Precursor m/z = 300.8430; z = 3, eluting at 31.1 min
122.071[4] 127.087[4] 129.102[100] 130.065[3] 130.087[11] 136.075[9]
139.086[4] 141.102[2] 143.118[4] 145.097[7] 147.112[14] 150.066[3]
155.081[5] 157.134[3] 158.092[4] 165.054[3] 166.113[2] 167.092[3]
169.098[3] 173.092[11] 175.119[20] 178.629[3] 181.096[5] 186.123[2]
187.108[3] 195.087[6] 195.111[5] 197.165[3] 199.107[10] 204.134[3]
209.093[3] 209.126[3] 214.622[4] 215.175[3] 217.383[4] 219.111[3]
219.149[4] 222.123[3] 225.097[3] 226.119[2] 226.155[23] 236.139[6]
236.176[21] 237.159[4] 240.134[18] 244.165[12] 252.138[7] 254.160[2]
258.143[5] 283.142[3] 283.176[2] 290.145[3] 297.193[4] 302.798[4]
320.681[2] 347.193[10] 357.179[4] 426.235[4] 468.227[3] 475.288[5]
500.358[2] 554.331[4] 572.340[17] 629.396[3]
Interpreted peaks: 129.102 = y1-H2O, 130.087 = y1-NH3, 147.112 = y1, 226.155 = y2-H2O, 240.134 = b2-H2O, 244.165 = y2, 258.143 = b2, 297.193 = y3-H2O
Peptide: KEKEAAPK
Probability correct: 90%
Elemental formula: C39H69N11O13
Monoisotopic mass: 899.5076 Da
Share of listed intensity explained: 41%
Backbone bonds with an ion: 3 of 7
Neutral mass: 899.507 Da

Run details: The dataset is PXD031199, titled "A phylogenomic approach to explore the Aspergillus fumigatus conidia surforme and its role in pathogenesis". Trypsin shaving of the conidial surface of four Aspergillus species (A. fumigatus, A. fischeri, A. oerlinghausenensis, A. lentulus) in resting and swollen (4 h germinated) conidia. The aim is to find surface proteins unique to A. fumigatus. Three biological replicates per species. Trypsin shaving of 1e9 conidia for 5 min at 37 C, filtered, acidified, dried; nanoLC (C18, 90 min gradient) on Q Exactive HF, Top15 DDA, positive mode. Experimental condition: material: conidial surface peptides (trypsin shaving); medium: potato dextrose agar. The sample was digested using trypsin. MS/MS acquired on Q Exactive HF.